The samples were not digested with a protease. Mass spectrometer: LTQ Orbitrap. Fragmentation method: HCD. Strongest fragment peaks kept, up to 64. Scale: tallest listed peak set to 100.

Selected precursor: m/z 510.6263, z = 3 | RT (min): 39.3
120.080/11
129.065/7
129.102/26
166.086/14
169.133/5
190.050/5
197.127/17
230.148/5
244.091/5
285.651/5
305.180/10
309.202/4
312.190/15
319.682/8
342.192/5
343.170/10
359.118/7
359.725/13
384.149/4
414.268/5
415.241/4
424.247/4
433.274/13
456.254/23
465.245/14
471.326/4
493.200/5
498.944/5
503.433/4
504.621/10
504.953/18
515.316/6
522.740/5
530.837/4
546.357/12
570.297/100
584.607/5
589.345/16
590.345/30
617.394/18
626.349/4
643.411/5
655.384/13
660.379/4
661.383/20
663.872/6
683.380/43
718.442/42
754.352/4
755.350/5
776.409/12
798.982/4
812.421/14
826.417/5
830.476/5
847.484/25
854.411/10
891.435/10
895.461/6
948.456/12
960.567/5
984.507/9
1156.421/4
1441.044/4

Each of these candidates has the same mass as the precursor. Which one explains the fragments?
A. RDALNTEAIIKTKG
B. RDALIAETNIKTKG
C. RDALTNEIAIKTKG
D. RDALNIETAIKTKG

The peptide is RDALNIETAIKTKG (D).

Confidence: 99%
Fragment assignments: 305.18 is y3, 433.27 is y4, 546.36 is y5, 617.39 is y6, 309.20 is y6^2+, 718.44 is y7, 359.73 is y7^2+, 847.48 is y8, 424.25 is y8^2+, 960.57 is y9, 343.17 is b3, 456.25 is b4, 570.30 is b5, 285.65 is b5^2+, 683.38 is b6, 342.19 is b6^2+, 812.42 is b7, 984.51 is b9, 663.87 is b12^2+, 415.24 is y8-H2O^2+, 895.46 is b8-H2O, 655.38 is a6, 504.62 is precursor-H2O^3+, 504.95 is precursor-NH3^3+, 230.15 is internal KT, 414.27 is internal TAIK, 471.33 is internal IKTK